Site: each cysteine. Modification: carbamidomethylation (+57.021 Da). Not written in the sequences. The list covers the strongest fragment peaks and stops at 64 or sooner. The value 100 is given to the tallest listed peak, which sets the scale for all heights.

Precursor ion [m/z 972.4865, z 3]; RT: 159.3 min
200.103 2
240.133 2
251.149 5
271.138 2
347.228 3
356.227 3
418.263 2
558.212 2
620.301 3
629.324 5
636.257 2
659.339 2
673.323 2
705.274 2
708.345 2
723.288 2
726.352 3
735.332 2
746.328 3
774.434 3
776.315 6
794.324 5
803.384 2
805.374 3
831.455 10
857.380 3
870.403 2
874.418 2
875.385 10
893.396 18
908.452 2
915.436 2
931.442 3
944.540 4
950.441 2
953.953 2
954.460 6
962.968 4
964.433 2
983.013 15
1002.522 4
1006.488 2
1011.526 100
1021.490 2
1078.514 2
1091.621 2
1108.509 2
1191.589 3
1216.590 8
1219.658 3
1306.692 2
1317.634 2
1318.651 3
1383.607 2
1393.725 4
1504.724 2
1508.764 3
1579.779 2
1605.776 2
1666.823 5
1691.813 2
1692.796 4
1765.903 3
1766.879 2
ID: M[+15.9949]LDAFSRK[+114.0317]AVSADSSGAFIGGGELASLK
Probability: 30%
Could also be: another sequence or form (70%)
Measured neutral mass: 2914.438 Da
Labelled peaks: y3 at 347.228 | y4 at 418.263 | y8 at 774.434 | y9 at 831.455 | y10 at 944.540 | y11 at 1091.621 | y13 at 1219.658 | y14 at 1306.692 | y15 at 1393.725 | y16 at 1508.764 | y17 at 1579.779 | y18 at 1666.823 | y19 at 1765.903 | b14++ at 805.374 | b11-H2O at 1318.651 | b13-H2O at 1504.724

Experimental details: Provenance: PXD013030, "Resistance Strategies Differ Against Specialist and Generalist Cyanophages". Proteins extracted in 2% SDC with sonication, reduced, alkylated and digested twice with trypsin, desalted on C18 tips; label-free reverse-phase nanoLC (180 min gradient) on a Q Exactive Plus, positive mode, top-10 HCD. For digestion, trypsin was used. These are HCD spectra.